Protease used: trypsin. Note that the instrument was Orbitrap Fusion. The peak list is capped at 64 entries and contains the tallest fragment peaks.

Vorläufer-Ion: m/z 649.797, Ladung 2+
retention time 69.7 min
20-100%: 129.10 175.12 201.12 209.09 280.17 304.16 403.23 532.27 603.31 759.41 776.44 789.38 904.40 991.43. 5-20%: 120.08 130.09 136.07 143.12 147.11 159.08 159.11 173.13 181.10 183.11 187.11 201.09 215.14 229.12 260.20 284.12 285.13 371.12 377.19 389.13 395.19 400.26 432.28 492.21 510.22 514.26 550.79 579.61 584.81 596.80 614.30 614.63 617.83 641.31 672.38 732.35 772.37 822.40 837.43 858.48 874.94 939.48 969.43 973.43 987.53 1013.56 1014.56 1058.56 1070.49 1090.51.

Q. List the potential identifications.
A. (-17.03)-QPVSDGEAEVER
Certainty: 0.99

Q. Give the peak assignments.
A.
175.12,y1
304.16,y2
403.23,y3
532.27,y4
603.31,y5
732.35,y6
789.38,y7
904.40,y8
991.43,y9
1090.51,y10
209.09,b2
395.19,b4
510.22,b5
514.26,y4-H2O
973.43,y9-H2O
377.19,b4-H2O
492.21,b5-H2O
181.10,a2
280.17,a3
159.11,internal VS-CO
187.11,internal VS
201.09,internal EA
201.12,internal EV-CO
229.12,internal EV
389.13,internal SDGE

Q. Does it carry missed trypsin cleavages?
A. No, none.

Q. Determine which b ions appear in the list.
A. b2, b4 and b5.